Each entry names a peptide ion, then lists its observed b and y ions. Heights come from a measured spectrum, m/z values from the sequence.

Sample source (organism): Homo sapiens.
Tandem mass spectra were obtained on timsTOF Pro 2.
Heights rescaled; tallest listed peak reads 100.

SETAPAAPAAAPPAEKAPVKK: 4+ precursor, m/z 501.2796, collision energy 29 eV
275.208 59 y2+
318.130 34 b3+
389.167 44 b4+
471.329 39 y4+
484.300 71 y9++
486.219 47 b5+
532.827 100 y10++
542.366 44 y5+
557.257 17 b6+
568.345 63 y11++
603.864 39 y12++
628.294 32 b7+
639.382 58 y13++
670.461 34 y6+
687.909 55 y14++
725.346 32 b8+
799.504 22 y7+
870.541 33 y8+
967.594 31 y9+
1064.646 39 y10+
1135.683 34 y11+

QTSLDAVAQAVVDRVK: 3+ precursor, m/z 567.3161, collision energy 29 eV
308.692 26 y5++
317.146 24 b3+
393.745 76 y7++
402.282 60 y3+
457.775 63 y8++
493.293 66 y9++
517.309 46 y4+
542.827 55 y10++
545.257 43 b5+
578.346 41 y11++
616.294 39 b6+
616.378 74 y5+
635.859 82 y12++
692.401 85 y13++
715.362 41 b7+
715.446 54 y6+
735.917 100 y14++
786.399 30 b8+
786.483 33 y7+
914.458 10 b9+
914.542 50 y8+
985.495 31 b10+
985.579 40 y9+
1270.711 26 y12+

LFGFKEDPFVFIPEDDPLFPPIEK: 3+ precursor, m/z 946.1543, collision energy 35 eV
261.160 16 b2+
276.155 31 y2+
465.250 26 b4+
467.737 14 b8++
470.779 15 y8++
486.292 12 y4+
541.271 16 b9++
583.345 76 y5+
590.805 52 b10++
593.345 17 b5+
650.327 5 y11++
664.340 82 b11++
698.853 100 y12++
720.882 58 b12++
722.387 27 b6+
730.413 16 y6+
755.395 16 y13++
769.408 9 b13++
833.929 30 b14++
837.414 9 b7+
934.467 10 b8+
940.550 30 y8+
948.956 20 b16++
997.483 24 b17++
1054.025 14 b18++
1055.577 21 y9+
1081.535 16 b9+
1122.559 8 y19++
1127.559 31 b19++
1170.604 4 y10+
1180.604 13 b10+
1186.607 13 y20++
1281.154 15 b22++
1299.647 3 y11+
1327.672 19 b11+
1362.186 14 y23++
1396.699 26 y12+
1440.756 16 b12+
1509.784 9 y13+
1656.852 9 y14+

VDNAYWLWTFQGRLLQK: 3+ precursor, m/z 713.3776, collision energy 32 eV
275.171 26 y2+
329.146 42 b3+
388.255 23 y3+
400.183 28 b4+
495.298 19 y8++
501.340 19 y4+
545.822 33 y9++
563.246 20 b5+
638.862 37 y10++
657.441 15 y5+
695.404 35 y11++
714.462 20 y6+
749.325 22 b6+
788.443 71 y12++
842.521 15 y7+
862.409 19 b7+
869.975 100 y13++
905.494 95 y14++
932.481 22 b15++
962.515 45 y15++
989.589 17 y8+
1020.029 41 y16++
1048.489 12 b8+
1090.637 15 y9+
1276.716 20 y10+

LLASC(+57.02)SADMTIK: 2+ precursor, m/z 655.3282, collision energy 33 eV
227.175 33 b2+
260.197 48 y2+
298.213 29 b3+
361.245 21 y3+
678.349 37 y6+
765.381 70 y7+
818.371 33 b8+
925.412 25 y8+
1012.444 69 y9+
1050.459 13 b10+
1083.481 100 y10+
1163.543 30 b11+
1196.565 10 y11+